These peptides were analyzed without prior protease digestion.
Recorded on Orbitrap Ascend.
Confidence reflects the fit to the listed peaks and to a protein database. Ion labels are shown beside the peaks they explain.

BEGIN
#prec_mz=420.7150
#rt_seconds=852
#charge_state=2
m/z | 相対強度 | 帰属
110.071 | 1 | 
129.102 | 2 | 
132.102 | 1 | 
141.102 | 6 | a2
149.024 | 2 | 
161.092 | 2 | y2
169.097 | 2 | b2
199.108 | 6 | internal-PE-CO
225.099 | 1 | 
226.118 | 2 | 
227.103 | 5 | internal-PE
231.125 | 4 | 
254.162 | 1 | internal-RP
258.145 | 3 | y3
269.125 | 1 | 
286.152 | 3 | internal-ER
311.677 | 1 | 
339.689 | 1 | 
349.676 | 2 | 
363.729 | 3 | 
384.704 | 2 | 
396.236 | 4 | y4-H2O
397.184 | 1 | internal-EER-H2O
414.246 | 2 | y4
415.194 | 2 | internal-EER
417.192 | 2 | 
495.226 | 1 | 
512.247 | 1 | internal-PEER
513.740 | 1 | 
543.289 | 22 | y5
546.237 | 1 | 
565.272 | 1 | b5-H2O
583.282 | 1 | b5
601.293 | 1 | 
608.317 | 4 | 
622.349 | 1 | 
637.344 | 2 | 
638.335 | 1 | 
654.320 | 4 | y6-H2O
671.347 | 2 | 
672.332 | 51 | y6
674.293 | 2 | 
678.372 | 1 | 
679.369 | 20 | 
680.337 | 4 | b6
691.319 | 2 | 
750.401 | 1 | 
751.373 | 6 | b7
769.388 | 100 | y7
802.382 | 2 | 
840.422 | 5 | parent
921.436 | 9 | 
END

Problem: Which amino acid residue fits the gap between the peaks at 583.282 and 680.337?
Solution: With a residue mass of 97.053, proline (P) matches the gap of 97.055.

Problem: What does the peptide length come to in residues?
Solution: Its length is 8 residues.

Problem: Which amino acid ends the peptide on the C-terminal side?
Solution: Alanine, i.e. A.

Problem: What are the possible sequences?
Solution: APEERPAA, probability 0.99